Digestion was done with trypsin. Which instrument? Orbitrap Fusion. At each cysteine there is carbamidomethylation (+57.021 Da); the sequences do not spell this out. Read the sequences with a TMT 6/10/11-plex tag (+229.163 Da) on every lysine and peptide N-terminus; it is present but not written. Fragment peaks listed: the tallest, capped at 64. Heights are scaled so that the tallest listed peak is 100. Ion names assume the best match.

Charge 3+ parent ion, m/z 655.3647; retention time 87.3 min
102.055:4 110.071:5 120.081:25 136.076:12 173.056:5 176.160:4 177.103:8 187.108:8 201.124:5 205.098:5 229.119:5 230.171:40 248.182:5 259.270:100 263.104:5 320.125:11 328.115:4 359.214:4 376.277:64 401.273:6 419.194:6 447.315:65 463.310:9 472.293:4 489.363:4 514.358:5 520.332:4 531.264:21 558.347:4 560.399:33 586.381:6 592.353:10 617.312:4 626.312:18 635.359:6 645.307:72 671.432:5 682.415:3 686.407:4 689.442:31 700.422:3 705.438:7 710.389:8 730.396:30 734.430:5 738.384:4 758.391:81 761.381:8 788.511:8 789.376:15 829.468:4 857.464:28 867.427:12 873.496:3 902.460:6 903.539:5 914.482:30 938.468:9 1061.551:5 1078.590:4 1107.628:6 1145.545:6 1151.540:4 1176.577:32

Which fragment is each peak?
102.055 -> imm(E), 120.081 -> imm(F), 173.056 -> int GD, 177.103 -> int GF-CO, 201.124 -> int VE-CO, 205.098 -> int GF, 229.119 -> int VE, 230.171 -> intact tag, 263.104 -> int FD, 320.125 -> int GFD, 359.214 -> b1, 376.277 -> y1, 419.194 -> int VGFD, 447.315 -> y2, 531.264 -> b3, 560.399 -> y3, 617.312 -> a4, 645.307 -> b4, 671.432 -> y4-H2O, 689.442 -> y4, 730.396 -> a5, 758.391 -> b5, 788.511 -> y5, 829.468 -> a6, 857.464 -> b6, 903.539 -> y6, 914.482 -> b7, 1061.551 -> b8, 1107.628 -> y8, 1176.577 -> b9

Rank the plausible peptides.
1. EGDNIVGFDVELAK	firm

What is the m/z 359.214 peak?
The m/z 359.214 peak is b1, meaning the first residue (E), charge 1+.

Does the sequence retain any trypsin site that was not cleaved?
Missed sites: 0.

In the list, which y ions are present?
y1, y2, y3, y4, y5, y6 and y8.

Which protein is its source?
Arginine-binding extracellular protein ArtP (artP, P54535), residues 49 to 62.